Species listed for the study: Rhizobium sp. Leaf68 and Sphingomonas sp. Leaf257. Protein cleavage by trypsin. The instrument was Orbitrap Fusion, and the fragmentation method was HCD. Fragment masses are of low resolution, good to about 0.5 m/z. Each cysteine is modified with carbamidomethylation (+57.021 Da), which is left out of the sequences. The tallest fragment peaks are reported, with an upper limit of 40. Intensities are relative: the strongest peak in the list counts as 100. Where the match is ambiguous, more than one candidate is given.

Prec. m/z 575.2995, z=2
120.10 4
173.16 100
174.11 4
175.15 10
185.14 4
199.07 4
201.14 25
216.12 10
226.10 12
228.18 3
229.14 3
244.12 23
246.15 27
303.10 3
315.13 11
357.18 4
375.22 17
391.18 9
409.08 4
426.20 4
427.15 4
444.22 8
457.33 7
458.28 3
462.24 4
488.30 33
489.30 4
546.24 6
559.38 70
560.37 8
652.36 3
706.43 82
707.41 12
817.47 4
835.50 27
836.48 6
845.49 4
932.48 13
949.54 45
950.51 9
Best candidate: SLNEFALEAR
Conf.: almost certain
Lower-ranked matches: none
Formula: C50H80N14O17
Calculated monoisotopic mass: 1148.5826 Da
Error: +1.6 ppm
Share of listed intensity explained: 84%
Bonds covered: 8 of 9
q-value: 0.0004
Neutral mass: 1148.584 Da
Residues the ladder does not order: S1-L2
Peaks accounted for:
120.10 4 immonium F
173.16 100 a2
174.11 4 ?
175.15 10 y1
185.14 4 ?
199.07 4 ?
201.14 25 b2
216.12 10 ?
226.10 12 ?
228.18 3 y2-H2O
229.14 3 ?
244.12 23 ?
246.15 27 y2
303.10 3 ?
315.13 11 b3
357.18 4 y3-H2O
375.22 17 y3
391.18 9 ?
409.08 4 ?
426.20 4 b4-H2O
427.15 4 b4-NH3
444.22 8 b4
457.33 7 ?
458.28 3 ?
462.24 4 ?
488.30 33 y4
489.30 4 y4 iso1
546.24 6 ?
559.38 70 y5
560.37 8 y5 iso1
652.36 3 ?
706.43 82 y6
707.41 12 y6 iso1
817.47 4 y7-H2O
835.50 27 y7
836.48 6 y7 iso1
845.49 4 ?
932.48 13 y8-NH3
949.54 45 y8
950.51 9 y8 iso1